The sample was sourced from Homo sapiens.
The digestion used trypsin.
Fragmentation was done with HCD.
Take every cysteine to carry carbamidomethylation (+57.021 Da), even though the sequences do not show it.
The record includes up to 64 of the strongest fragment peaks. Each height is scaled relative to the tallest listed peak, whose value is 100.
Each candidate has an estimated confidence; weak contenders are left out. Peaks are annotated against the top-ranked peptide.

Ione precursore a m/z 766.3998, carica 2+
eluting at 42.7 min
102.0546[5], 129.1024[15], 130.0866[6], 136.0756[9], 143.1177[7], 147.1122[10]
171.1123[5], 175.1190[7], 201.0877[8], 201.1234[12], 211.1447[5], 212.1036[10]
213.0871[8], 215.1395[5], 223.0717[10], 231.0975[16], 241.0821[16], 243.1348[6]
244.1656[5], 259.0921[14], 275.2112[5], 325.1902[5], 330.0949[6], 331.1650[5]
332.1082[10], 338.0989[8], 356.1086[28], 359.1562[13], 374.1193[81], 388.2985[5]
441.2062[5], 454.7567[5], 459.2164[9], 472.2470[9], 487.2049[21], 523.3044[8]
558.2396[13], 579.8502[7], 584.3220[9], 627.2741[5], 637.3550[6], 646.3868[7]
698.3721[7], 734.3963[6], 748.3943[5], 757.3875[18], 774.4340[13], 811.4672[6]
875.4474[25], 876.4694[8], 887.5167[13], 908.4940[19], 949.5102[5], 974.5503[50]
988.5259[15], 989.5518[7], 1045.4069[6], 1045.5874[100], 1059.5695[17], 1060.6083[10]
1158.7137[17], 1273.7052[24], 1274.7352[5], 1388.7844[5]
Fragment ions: 102.0546 imm E; 129.1024 y1-H2O; 130.0866 y1-NH3; 147.1122 y1; 201.1234 internal-SL; 215.1395 internal-EL-CO; 231.0975 a2; 241.0821 b2-H2O; 243.1348 internal-EL; 259.0921 b2; 275.2112 y2; 356.1086 b3-H2O; 374.1193 b3; 388.2985 y3; 487.2049 b4; 523.3044 y9(2+); 558.2396 b5; 579.8502 y10(2+); 627.2741 b6-H2O; 637.3550 y11(2+); 646.3868 y5; 757.3875 p-H2O(2+); 774.4340 y6; 887.5167 y7; 974.5503 y8; 1045.5874 y9; 1273.7052 y11
Candidate peptides:
1) [Acetyl]-DTDIASLQEELKK (confidence 0.99)
Chemical formula: C65H110N16O26
Theoretical neutral mass: 1530.7777 Da
Mass error: +4.8 ppm
Share of listed intensity explained: 61%
From protein: Sarcolemmal membrane-associated protein (SLMAP, Q14BN4)
Residues: 599-611
Neutral mass: 1530.785 Da
Residues whose order the peaks leave open: D1-T2